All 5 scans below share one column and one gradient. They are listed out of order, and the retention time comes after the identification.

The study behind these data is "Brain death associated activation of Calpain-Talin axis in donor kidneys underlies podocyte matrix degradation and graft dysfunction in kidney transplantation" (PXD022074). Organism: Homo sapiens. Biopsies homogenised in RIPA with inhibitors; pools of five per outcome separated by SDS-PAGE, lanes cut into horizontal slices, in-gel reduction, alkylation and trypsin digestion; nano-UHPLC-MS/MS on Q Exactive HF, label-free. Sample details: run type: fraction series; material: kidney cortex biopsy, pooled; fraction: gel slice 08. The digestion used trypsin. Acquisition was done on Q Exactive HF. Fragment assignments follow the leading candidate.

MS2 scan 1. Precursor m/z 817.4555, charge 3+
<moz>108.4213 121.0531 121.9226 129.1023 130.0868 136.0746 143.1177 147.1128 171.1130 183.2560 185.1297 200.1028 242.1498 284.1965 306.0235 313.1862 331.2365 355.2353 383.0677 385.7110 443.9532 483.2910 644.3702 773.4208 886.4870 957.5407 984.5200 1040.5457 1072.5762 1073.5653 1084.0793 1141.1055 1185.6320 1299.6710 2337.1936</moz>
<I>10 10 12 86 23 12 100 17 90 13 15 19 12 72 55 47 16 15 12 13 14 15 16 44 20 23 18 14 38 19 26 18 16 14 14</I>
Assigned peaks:
147.1128,y1
331.2365,y3
644.3702,y6
773.4208,y7
886.4870,y8
957.5407,y9
1072.5762,y10
1185.6320,y11
1299.6710,y12
984.5200,y18^2+
1084.0793,y20^2+
171.1130,b2
284.1965,b3
355.2353,b4
483.2910,b5
129.1023,y1-H2O
130.0868,y1-NH3
143.1177,a2
185.1297,LA internal
200.1028,AQ internal
242.1498,QL internal
313.1862,LAQ internal
Best hit: AVLAQLGC(cam)PIKNLDALENAQAIK
Probability correct: 99%
Elution time: 60.1 minutes

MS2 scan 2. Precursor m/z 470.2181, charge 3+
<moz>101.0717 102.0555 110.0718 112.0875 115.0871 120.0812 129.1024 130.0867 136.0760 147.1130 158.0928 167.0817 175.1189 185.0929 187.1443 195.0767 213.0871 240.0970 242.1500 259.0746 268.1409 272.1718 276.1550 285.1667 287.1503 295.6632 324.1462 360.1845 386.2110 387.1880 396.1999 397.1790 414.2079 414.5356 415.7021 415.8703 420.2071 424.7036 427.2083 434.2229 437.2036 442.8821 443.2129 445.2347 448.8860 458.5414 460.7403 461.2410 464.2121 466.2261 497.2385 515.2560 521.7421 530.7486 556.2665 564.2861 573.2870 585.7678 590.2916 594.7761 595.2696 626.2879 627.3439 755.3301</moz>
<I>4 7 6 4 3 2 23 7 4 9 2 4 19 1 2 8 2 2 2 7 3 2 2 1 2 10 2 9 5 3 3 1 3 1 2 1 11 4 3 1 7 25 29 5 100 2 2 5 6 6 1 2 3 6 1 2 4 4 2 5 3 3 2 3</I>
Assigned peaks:
175.1189,y1
295.6632,y4^2+
360.1845,y5^2+
424.7036,y6^2+
285.1667,b2
414.2079,b3
158.0928,y1-NH3
445.2347,y3-NH3
573.2870,y4-NH3
287.1503,y4-NH3^2+
415.7021,y6-H2O^2+
268.1409,b2-NH3
396.1999,b3-H2O
397.1790,b3-NH3
626.2879,b5-CH4SO
755.3301,b6-CH4SO
101.0717,a1
386.2110,a3
448.8860,precursor-CH4SO^3+
464.2121,precursor-H2O^3+
102.0555,imm. E
112.0875,imm. R-NH3
Best hit: QREM(ox)EEQMRR
Probability correct: 99%
Elution time: 19.1 minutes

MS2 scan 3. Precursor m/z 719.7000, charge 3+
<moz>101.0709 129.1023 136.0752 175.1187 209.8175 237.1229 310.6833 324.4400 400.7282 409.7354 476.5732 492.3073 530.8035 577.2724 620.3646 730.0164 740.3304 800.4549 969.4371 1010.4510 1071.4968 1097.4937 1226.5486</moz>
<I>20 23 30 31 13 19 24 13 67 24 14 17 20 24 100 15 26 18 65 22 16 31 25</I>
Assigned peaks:
175.1187,y1
577.2724,y4
740.3304,y5
969.4371,y7
1097.4937,y8
1226.5486,y9
492.3073,b4
620.3646,b5
310.6833,b5^2+
409.7354,b7^2+
530.8035,b9^2+
800.4549,b7-H2O
400.7282,b7-H2O^2+
101.0709,imm. Q
136.0752,imm. Y
Best hit: HRVVQPTLEQTQYSWER
Probability correct: 99%
Elution time: 39.4 minutes

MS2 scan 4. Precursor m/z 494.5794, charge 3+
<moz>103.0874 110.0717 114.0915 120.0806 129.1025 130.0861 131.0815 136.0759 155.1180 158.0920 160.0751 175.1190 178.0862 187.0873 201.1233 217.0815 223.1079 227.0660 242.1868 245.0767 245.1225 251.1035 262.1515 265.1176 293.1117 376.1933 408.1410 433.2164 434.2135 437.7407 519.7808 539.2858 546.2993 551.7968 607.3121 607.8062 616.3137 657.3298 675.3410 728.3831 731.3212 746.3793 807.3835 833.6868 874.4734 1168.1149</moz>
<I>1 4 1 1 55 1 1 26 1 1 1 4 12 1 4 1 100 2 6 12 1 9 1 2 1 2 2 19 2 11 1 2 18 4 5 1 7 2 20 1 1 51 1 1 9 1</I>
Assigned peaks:
175.1190,y1
262.1515,y2
376.1933,y3
433.2164,y4
546.2993,y5
675.3410,y6
746.3793,y7
874.4734,y8
437.7407,y8^2+
551.7968,y10^2+
616.3137,y11^2+
251.1035,b2
807.3835,b7
158.0920,y1-NH3
245.1225,y2-NH3
657.3298,y6-H2O
607.3121,y11-H2O^2+
607.8062,y11-NH3^2+
223.1079,a2
217.0815,ED-CO internal
227.0660,ED-H2O internal
242.1868,LK internal
245.0767,ED internal
265.1176,YE-CO internal
293.1117,YE internal
408.1410,YED internal
136.0759,imm. Y
Best hit: SYEDLKAELGNSR
Probability correct: 99%
Elution time: 39.2 minutes

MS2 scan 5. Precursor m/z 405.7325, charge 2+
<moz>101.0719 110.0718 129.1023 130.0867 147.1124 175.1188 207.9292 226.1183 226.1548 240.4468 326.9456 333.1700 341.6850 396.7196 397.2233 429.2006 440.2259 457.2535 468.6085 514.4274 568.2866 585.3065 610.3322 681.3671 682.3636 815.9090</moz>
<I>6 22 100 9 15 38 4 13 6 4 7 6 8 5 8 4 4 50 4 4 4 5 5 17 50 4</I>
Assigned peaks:
175.1188,y1
457.2535,y4
585.3065,y5
682.3636,y6
341.6850,y6^2+
226.1548,b2
440.2259,y4-NH3
568.2866,y5-NH3
333.1700,y6-NH3^2+
397.2233,precursor-NH3^2+
226.1183,PQ internal
101.0719,imm. Q
Best hit: KPQPGQR
Probability correct: 99%
Elution time: 17.3 minutes